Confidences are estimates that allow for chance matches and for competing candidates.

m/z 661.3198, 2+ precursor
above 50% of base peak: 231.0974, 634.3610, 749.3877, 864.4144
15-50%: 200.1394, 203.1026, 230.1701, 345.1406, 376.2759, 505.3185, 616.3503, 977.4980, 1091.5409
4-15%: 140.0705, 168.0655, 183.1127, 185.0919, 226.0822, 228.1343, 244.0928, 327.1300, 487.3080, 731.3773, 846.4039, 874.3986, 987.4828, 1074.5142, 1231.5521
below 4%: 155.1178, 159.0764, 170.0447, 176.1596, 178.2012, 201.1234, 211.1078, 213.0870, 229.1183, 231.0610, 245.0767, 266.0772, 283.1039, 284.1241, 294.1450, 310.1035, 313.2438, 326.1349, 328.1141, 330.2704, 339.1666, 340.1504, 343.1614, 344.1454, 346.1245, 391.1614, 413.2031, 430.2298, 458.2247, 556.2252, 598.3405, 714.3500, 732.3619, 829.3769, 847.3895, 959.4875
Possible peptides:
#1 TENLDDEEK[TMT6plex] | 99%
Calculated mass: 1320.6248 Da
Mass error: +0.2 ppm
Backbone bonds with an ion: 7 of 8
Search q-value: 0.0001
Protein match: Plastin-2 (Lcp1, Q61233)
Residues: 571-579
Species: Mus musculus
Order not shown by the fragments: T1-E2
Interpreted peaks: y5 864.4144, y4 749.3877, b2 231.0974, y3 634.3610, y2 505.3185, y1 376.2759, a2 203.1026, internal NL-CO 200.1394, whole tag 230.1701, y6 977.4980, b3 345.1406, y3-H2O 616.3503, y7 1091.5409, y5-H2O 846.4039, internal NL 228.1343, y2-H2O 487.3080, y7-NH3 1074.5142, internal EN 244.0928, internal EN-H2O 226.0822, y4-H2O 731.3773, b3-H2O 327.1300, b2-H2O 213.0870, y5-NH3 847.3895, internal NLD 343.1614, y6-H2O 959.4875, b4 458.2247, internal LD-CO 201.1234, internal LD 229.1183, a4 430.2298, internal DE 245.0767, b3-NH3 328.1141, b5-NH3 556.2252, y4-NH3 732.3619, internal LDD 344.1454, internal DD 231.0610

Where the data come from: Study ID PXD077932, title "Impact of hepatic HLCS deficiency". Sampled organism(s): Mus musculus. The sample: run type: fraction series; material: liver; genotype: Hlcs floxed; time: 24 h fasted; tmt mix: eGFP-injected control and iCre-injected Hlcs liver knockout; fraction: 1. The proteins underwent trypsin digestion. Acquisition: HCD on Orbitrap Fusion Lumos.